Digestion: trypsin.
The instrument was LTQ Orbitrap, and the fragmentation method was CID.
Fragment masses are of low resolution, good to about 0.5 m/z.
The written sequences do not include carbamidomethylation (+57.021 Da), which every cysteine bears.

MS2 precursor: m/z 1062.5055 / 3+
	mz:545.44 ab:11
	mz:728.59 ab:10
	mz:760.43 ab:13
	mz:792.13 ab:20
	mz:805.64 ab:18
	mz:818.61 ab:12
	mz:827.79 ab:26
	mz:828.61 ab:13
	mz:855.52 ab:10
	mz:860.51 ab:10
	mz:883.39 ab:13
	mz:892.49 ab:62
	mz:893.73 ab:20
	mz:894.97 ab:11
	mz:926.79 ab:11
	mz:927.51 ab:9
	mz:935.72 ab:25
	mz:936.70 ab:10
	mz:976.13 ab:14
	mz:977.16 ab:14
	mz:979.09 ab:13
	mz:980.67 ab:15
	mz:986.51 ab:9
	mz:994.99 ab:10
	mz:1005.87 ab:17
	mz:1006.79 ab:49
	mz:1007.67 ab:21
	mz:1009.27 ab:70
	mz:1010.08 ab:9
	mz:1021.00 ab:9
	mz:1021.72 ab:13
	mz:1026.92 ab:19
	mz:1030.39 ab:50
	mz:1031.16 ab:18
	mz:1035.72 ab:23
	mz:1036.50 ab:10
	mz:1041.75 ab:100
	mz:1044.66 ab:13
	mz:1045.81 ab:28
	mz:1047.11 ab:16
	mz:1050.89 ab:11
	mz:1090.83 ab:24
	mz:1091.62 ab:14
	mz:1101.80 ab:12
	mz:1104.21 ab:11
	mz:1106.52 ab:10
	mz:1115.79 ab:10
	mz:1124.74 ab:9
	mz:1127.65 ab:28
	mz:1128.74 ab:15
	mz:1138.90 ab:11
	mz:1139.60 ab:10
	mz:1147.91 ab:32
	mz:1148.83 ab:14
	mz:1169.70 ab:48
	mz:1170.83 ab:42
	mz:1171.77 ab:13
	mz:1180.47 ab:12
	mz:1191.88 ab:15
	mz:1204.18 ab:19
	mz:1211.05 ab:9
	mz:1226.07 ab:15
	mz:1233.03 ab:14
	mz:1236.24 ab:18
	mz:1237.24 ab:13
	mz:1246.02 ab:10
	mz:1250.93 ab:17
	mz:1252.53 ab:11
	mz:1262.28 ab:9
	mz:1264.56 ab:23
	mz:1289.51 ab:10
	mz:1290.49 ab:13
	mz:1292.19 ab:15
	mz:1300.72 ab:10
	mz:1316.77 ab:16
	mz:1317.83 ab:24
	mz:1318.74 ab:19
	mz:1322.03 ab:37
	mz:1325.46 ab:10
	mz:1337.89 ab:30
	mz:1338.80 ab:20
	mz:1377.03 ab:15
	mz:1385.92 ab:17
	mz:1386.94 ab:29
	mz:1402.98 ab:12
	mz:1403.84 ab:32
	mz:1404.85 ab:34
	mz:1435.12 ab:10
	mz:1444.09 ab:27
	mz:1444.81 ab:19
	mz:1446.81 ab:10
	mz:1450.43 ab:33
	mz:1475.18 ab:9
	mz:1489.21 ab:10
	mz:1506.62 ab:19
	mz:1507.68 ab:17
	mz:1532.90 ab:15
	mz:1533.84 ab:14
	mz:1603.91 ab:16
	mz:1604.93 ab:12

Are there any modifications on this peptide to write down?
Yes, specifically oxidation on M10.

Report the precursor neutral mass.
3184.495 Da, calculated as (m/z − 1.00728) × 3.

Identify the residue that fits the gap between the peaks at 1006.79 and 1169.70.
The peaks are 162.91 apart, matching tyrosine (Y) with residue mass 163.06.

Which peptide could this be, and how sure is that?
GNKPDFHLAM(+15.99)PTEQAESFYNSFLEQLR (confident)

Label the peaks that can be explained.
y4	545.44
b14++	792.13
y6	805.64
b17++	935.72
b9	980.67
y8	1006.79
y8 isotope	1007.67
b18++	1009.27
y17++	1030.39
b19++	1090.83
b10	1127.65
b10 isotope	1128.74
b20++	1147.91
y9	1169.70
y9 isotope	1170.83
y10	1316.77
y22++	1337.89
b24++	1385.92
y11	1403.84
y11 isotope	1404.85
y12	1532.90
y12 isotope	1533.84
y13	1603.91
y13 isotope	1604.93

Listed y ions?
y4, y6, y8, y9, y10, y11, y12, y13, y17 and y22.

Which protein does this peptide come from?
D-aminoacyl-tRNA deacylase 1 (Dtd1, Q9DD18), residues 88 to 114.

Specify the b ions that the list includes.
b9, b10, b14, b17, b18, b19, b20 and b24.